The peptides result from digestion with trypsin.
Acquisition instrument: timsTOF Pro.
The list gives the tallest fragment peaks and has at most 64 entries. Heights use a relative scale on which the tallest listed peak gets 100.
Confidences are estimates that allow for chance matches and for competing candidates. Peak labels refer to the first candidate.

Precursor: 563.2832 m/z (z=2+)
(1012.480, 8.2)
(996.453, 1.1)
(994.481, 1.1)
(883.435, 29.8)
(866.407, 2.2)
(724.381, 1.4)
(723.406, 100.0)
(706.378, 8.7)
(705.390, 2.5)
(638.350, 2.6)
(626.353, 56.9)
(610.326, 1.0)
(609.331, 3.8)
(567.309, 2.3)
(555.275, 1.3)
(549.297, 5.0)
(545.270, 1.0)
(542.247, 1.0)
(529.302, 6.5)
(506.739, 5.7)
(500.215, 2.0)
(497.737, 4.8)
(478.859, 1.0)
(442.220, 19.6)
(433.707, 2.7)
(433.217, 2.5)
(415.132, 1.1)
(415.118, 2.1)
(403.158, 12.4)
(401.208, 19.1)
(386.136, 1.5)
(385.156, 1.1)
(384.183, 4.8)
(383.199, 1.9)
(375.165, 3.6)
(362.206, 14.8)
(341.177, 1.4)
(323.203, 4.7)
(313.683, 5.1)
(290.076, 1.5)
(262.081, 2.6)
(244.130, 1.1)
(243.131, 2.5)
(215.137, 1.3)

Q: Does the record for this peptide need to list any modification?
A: Yes, it has carbamidomethylation on C3.

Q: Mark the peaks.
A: 401.208 y3 | 529.302 y4 | 626.353 y5 | 313.683 y5^2 | 723.406 y6 | 362.206 y6^2 | 883.435 y7 | 442.220 y7^2 | 1012.480 y8 | 506.739 y8^2 | 243.131 b2 | 403.158 b3 | 500.215 b4 | 383.199 y3-H2O | 384.183 y3-NH3 | 609.331 y5-NH3 | 705.390 y6-H2O | 706.378 y6-NH3 | 866.407 y7-NH3 | 433.217 y7-H2O^2 | 433.707 y7-NH3^2 | 497.737 y8-H2O^2 | 215.137 a2 | 375.165 a3 | 262.081 int. EC(cam)-CO | 290.076 int. EC(cam) | 323.203 int. PPK | 549.297 int. PPKPE

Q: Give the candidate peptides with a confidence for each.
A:
#1 LEC(cam)PPKPER: 0.99

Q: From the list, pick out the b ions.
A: b2, b3 and b4.

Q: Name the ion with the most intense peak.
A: m/z 723.406 is assigned as y6, that is, the last 6 residues (PPKPER), charge 1+.

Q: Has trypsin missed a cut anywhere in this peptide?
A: Count: 0.

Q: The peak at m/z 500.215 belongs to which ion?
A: The annotation at m/z 500.215 is b4, which stands for the first 4 residues (LECP), charge 1+.